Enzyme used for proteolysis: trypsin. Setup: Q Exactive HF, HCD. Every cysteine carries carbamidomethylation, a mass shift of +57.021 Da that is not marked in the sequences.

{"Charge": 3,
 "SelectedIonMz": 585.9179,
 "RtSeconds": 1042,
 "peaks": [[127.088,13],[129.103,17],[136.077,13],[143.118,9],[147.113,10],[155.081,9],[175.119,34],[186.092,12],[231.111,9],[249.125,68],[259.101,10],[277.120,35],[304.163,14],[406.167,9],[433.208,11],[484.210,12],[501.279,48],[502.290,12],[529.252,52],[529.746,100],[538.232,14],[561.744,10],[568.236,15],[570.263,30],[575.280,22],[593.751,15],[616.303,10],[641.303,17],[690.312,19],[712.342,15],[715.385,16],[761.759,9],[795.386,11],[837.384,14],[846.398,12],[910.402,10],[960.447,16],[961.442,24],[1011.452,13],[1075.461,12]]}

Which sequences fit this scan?
FEEFQTDM(+15.99)AAHEER
ID confidence: 0.99

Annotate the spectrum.
175.119: y1
249.125: a2
277.120: b2
304.163: y2
406.167: b3
433.208: y3
538.232: y9(2+)
570.263: y4
593.751: y10-17(2+)
641.303: y5
712.342: y6
910.402: y8-64
1011.452: y9-64
1075.461: y9

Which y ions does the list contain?
y1, y2, y3, y4, y5, y6 and y9.

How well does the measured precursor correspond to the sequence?
Theoretical m/z 585.9141; mass error +6.4 ppm.